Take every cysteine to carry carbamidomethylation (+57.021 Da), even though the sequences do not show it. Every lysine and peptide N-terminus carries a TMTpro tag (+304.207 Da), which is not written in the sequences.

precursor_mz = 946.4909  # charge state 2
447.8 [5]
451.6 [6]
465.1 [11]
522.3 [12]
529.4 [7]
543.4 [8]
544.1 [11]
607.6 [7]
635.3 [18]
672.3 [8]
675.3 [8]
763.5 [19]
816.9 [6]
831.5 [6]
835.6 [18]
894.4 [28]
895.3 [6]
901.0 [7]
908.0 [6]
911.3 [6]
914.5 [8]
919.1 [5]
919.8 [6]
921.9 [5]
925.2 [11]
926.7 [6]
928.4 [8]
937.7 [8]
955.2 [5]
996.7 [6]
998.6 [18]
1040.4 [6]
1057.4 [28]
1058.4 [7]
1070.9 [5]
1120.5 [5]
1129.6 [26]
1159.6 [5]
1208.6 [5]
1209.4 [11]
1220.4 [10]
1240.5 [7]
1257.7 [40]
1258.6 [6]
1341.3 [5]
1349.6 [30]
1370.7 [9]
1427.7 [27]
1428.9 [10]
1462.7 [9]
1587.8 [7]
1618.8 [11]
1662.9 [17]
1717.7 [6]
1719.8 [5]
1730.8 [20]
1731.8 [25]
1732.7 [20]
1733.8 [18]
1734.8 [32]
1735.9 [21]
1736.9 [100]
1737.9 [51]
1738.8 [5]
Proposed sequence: CGIQMYYELGVVR (99%)
PTMs: only the fixed ones
Formula: C78[13C]7H135N19[15N]2O23S2
Precursor mass error: +0.8 ppm
Explained intensity: 43%
Protein: Rod cGMP-specific 3',5'-cyclic phosphodiesterase subunit beta (Pde6b, P23440)
Organism: Mus musculus
Neutral mass: 1890.967 Da
Order not shown by the fragments: G10-V11
Fragment annotation: 465.1 b1, 522.3 b2, 543.4 y5, 607.6 a3, 635.3 b3, 672.3 y6, 763.5 b4, 835.6 y7, 894.4 b5, 895.3 b5 isotope, 937.7 p-H2O(2+), 998.6 y8, 1057.4 b6, 1058.4 b6 isotope, 1129.6 y9, 1220.4 b7, 1257.7 y10, 1258.6 y10 isotope, 1349.6 b8, 1370.7 y11, 1427.7 y12, 1428.9 y12 isotope, 1462.7 b9, 1618.8 b11, 1717.7 b12

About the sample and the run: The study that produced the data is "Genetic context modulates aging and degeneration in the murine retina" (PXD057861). The sample was taken from Mus musculus. Conditions of this sample: material: retina; mixed conditions: nine mouse strains at 4, 12 and 18 months, both sexes, plus pooled carrier channel. The sample was digested using trypsin. Fragmentation: CID; instrument: Orbitrap Eclipse. Fragments were measured at unit resolution, so match them within 0.5 m/z.